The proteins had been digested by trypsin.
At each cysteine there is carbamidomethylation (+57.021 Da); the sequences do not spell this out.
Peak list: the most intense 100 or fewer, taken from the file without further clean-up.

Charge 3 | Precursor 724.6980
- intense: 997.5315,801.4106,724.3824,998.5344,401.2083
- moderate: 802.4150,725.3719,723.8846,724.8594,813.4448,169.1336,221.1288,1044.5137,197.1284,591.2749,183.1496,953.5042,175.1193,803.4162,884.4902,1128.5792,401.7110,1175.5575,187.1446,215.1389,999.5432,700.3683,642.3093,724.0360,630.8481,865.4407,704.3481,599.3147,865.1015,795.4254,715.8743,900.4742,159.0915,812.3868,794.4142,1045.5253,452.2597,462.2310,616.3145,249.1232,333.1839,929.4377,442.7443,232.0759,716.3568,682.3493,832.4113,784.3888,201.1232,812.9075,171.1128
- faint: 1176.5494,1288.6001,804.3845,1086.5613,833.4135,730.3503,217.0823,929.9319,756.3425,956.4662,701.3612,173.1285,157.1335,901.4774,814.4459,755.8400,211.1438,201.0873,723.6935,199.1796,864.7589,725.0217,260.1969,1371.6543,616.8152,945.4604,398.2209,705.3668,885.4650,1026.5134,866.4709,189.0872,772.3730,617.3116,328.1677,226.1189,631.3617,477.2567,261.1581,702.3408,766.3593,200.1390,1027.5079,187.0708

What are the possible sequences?
ANKADVTIACMPVPIEEASR
Match confidence: confident, 99%
Alternatives: none found

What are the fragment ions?
internal PV-CO at 169.1336; internal VT-CO at 173.1285; y1 at 175.1193; internal PI-CO at 183.1496; internal AD at 187.0708; internal TI-CO at 187.1446; internal PV at 197.1284; internal KA at 200.1390; internal EA at 201.0873; internal VT at 201.1232; internal PI at 211.1438; internal TI at 215.1389; internal AC at 232.0759; internal MPV at 328.1677; y3 at 333.1839; b8-H2O 2+ at 398.2209; y7 2+ at 401.2083; y7 2+ isotope at 401.7110; b9 2+ at 442.7443; y4 at 462.2310; y5 at 591.2749; b6 at 599.3147; b7-H2O at 682.3493; b7 at 700.3683; y6 at 704.3481; y7-NH3 at 784.3888; b8-H2O at 795.4254; y7 at 801.4106; y7 isotope at 802.4150; y7 2nd isotope at 803.4162; b8 at 813.4448; b8 isotope at 814.4459; b9-H2O at 866.4709; b9 at 884.4902; y8 at 900.4742; y8 isotope at 901.4774; y9 at 997.5315; y9 isotope at 998.5344; y9 2nd isotope at 999.5432; b10-H2O at 1026.5134; b10-H2O isotope at 1027.5079; b10 at 1044.5137; b10 isotope at 1045.5253; y10 at 1128.5792; b11 at 1175.5575; y11 at 1288.6001; b13 at 1371.6543

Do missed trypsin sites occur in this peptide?
1 (after K3).

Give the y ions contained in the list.
y1, y3, y4, y5, y6, y7, y8, y9, y10 and y11.

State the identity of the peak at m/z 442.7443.
The peak at m/z 442.7443 is b9 2+: the first 9 residues (ANKADVTIA), charge 2+.